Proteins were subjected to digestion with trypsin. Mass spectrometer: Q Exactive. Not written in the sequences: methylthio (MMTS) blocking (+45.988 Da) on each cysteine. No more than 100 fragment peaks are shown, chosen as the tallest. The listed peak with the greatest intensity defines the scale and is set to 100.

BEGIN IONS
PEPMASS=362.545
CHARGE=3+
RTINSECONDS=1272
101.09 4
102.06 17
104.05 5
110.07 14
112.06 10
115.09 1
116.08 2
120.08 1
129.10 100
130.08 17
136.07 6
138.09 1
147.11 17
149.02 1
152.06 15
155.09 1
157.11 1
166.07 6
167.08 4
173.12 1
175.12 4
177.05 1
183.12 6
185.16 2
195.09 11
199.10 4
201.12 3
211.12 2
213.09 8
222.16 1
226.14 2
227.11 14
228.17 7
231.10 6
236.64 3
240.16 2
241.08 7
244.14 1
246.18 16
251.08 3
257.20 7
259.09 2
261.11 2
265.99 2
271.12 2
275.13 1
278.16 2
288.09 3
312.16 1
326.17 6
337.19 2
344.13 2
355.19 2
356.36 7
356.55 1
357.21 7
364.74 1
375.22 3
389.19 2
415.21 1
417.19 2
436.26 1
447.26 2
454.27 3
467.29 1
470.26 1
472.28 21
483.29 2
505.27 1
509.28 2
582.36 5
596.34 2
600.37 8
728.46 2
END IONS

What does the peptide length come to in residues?
9 residues in total.

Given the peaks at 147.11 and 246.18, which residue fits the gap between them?
A gap of 99.07 fits valine (V), residue mass 99.07.

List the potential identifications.
- EEVKKPEVK | 99%

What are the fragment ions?
- y(1)-18, 129.10
- y(1), 147.11
- a(2), 231.10
- y(4)^2, 236.64
- b(2)-18, 241.08
- y(2), 246.18
- PEV internal, 326.17
- y(3)-18, 357.21
- y(6)^2, 364.74
- y(3), 375.22
- y(4)-18, 454.27
- b(8)^2, 470.26
- y(4), 472.28
- KKPE internal, 483.29
- y(5)-18, 582.36
- b(5)-18, 596.34
- y(5), 600.37
- y(6), 728.46

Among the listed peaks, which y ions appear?
y1, y2, y3, y4, y5 and y6.

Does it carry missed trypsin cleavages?
1 missed, following K4.

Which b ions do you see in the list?
b8.

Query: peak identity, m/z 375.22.
The peak at m/z 375.22 belongs to y(3), i.e. the last 3 residues (EVK), charge 1+.